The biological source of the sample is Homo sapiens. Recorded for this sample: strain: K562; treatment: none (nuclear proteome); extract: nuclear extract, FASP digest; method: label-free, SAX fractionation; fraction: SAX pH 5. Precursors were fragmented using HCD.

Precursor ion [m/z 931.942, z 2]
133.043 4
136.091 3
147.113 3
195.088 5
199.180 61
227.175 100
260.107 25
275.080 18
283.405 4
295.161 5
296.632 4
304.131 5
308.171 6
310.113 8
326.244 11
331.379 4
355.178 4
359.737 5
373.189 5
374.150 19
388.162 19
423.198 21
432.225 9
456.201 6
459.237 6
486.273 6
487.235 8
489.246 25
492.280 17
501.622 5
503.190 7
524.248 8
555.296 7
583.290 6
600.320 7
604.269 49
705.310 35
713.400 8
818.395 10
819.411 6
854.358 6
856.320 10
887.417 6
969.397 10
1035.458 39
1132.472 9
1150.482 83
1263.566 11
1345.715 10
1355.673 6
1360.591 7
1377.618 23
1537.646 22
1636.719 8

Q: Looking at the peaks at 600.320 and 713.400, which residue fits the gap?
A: Difference 113.080, in line with leucine or isoleucine (L/I) (residue mass 113.084).

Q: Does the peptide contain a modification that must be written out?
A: Yes. Reportable: carbamidomethylation on C4, carbamidomethylation on C9 and deamidation on N12.

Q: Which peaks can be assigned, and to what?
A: 295.161 = y2 +IY, 432.225 = y3 +H, 489.246 = y4 +G, 604.269 = y5 +N[+0.9840], 705.310 = y6 +T, 818.395 = y7 +L, 1035.458 = y9 +GC[+57.0215], 1150.482 = y10 +D, 1263.566 = y11 +I, 1377.618 = y12 +N, 1537.646 = y13 +C[+57.0215], 1636.719 = y14 +V, 227.175 = b2 +LL, 326.244 = b3 +V, 486.273 = b4 +C[+57.0215], 600.320 = b5 +N, 713.400 = b6 +I, 1132.472 = y10-18, 1360.591 = y12-17, 583.290 = b5-17, 199.180 = a2, 195.088 = int GH, 260.107 = int VC[+57.0215], 275.080 = int C[+57.0215]N, 308.171 = int GHI, 310.113 = int N[+0.9840]GH, 373.189 = int LVC[+57.0215], 374.150 = int VC[+57.0215]N, 388.162 = int C[+57.0215]NI, 423.198 = int N[+0.9840]GHI, 487.235 = int LVC[+57.0215]N, 503.190 = int C[+57.0215]NID, 133.043 = imm. C(cam)

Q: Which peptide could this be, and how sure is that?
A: LLVC[+57.0215]NIDGC[+57.0215]LTN[+0.9840]GHIY
Conf.: 99%

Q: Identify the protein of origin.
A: N-acylneuraminate cytidylyltransferase (CMAS, Q8NFW8), residues 277 to 292.